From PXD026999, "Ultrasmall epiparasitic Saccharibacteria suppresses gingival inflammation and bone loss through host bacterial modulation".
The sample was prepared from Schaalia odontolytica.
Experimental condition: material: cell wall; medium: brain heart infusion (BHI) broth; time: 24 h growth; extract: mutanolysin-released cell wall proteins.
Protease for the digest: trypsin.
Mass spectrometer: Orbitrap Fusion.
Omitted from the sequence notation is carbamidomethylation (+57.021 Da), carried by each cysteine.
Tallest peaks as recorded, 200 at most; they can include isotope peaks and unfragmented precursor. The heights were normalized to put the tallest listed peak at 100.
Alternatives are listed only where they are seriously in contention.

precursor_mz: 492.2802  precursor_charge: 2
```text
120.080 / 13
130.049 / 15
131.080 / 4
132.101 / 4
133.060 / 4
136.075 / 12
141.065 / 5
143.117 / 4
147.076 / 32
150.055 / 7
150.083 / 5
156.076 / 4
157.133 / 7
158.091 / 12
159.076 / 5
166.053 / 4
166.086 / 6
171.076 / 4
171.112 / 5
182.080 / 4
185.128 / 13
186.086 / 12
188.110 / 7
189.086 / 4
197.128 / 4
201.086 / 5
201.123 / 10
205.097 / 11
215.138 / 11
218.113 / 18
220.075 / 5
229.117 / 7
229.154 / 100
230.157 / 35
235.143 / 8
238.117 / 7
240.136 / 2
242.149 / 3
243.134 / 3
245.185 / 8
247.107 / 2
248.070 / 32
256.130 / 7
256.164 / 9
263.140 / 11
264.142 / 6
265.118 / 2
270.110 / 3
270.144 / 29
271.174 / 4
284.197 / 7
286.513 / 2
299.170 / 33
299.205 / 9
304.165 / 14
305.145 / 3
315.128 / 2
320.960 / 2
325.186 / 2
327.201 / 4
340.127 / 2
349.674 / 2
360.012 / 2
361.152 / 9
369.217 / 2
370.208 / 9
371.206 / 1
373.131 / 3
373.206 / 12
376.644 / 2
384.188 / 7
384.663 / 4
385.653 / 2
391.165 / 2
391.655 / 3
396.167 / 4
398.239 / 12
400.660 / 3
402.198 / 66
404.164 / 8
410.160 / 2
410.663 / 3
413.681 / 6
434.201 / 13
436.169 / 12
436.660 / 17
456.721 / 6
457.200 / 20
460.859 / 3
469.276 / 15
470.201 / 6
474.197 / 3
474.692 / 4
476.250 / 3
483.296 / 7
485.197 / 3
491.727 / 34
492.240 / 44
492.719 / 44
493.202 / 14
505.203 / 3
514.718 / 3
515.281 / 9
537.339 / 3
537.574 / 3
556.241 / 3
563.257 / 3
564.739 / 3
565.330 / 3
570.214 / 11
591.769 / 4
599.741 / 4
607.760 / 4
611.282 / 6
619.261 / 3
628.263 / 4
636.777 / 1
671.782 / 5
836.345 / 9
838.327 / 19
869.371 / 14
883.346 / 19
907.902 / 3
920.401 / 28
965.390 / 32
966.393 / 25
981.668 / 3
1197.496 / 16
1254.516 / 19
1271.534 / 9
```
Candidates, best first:
- NALVALPSAQ | 0.99
Chemical formula: C43H74N12O14
Share of listed intensity explained: 21%
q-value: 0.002
Protein: Chaperone protein ClpB (clpB, A0A2I1I1Y1)
Protein positions: 65-74
Order taken from the database: N1-A2
Interpreted peaks:
y1-NH3: 130.049
y1: 147.076
a2: 158.091
b2: 186.086
y2-NH3: 201.086
y2: 218.113
internal PSA-H2O: 238.117
internal PSA: 256.130
a3: 271.174
internal ALV: 284.197
b3: 299.170
y3: 305.145
y4-H2O: 384.188
b4: 398.239
y4: 402.198
b5: 469.276
y5: 515.281
b6-NH3: 565.330